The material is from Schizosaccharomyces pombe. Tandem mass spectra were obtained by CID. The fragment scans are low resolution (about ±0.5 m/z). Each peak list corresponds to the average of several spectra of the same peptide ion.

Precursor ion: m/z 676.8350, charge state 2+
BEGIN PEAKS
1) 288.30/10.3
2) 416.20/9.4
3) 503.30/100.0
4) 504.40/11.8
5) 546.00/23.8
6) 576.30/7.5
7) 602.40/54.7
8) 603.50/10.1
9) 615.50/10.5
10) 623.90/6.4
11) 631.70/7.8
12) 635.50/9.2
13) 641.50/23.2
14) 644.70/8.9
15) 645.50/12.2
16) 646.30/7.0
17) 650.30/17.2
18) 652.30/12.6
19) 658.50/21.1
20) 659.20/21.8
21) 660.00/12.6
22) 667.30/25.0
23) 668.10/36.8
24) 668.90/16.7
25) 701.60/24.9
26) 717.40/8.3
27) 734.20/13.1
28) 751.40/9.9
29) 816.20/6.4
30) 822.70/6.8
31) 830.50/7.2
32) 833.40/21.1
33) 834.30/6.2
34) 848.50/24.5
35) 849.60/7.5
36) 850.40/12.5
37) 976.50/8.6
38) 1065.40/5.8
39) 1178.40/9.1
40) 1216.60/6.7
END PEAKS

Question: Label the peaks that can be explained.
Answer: 503.30: y4; 602.40: y5; 668.10: parent-H2O²⁺; 701.60: y6; 848.50: y7; 546.00: y9²⁺; 833.40: b7-NH3; 652.30: b5; 850.40: b7; 504.40: y4 M+1; 288.30: y2; 751.40: b6; 416.20: y3; 976.50: y8; 849.60: y7 M+1; 830.50: y7-H2O; 834.30: b7-NH3 M+1; 1065.40: b9

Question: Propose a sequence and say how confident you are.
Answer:
  FDNQM(ox)VVSQLR [99%]